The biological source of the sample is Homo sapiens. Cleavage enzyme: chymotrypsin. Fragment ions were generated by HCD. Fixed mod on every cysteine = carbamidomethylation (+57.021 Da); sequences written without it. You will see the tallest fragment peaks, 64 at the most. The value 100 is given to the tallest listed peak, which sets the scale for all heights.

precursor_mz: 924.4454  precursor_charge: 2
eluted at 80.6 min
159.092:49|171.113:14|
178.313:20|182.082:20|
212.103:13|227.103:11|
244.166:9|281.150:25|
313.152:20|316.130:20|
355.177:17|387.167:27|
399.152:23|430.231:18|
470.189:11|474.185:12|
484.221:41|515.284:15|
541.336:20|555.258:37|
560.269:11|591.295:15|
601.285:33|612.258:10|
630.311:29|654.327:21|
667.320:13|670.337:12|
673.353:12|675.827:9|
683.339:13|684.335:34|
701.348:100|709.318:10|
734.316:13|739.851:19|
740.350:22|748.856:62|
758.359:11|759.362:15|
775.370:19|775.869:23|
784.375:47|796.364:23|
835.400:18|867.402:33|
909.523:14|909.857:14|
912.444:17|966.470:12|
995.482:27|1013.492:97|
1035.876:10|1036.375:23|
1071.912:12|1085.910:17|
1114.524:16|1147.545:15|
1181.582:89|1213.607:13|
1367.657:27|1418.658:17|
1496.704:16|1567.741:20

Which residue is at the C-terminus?
Y = tyrosine.

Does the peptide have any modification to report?
Nope.

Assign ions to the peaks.
701.348 = b7+ | 1013.492 = b10+ | 1181.582 = b12+ | 748.856 = b14++ | 159.092 = immonium W | 784.375 = b15++ | 484.221 = int(PAWE) | 555.258 = int(PAWEA) | 684.335 = b13++ | 630.311 = b6+ | 1367.657 = b13+ | 387.167 = int(AWE) | 995.482 = b10-H2O+ | 281.150 = y2+ | 775.869 = b15-NH3++ | 740.350 = b14-NH3++ | 654.327 = int(PAWEAV) | 313.152 = int(PNT) | 182.082 = y1+ | 1567.741 = b15+ | 316.130 = int(WE) | 739.851 = b14-H2O++ | 775.370 = b15-H2O++ | 835.400 = y7+ | 912.444 = b9+ | 355.177 = int(PAW) | 1496.704 = b14+ | 515.284 = b5+ | 1147.545 = y10+ | 591.295 = b12++ | 171.113 = int(AV) | 212.103 = int(PN) | 667.320 = int(PNTPAW) | 683.339 = b7-H2O+ | 673.353 = a7+ | 675.827 = b13-NH3++

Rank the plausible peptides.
{"KVTDADAPNTPAWEAVY": "very high, 99%"}

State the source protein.
Cadherin-1 (CDH1, P12830), residues 397 to 413.

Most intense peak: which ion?
m/z 701.348 is assigned as b7+, that is, the first 7 residues (KVTDADA), charge 1+.

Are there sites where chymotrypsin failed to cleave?
It contains 1, located after W13.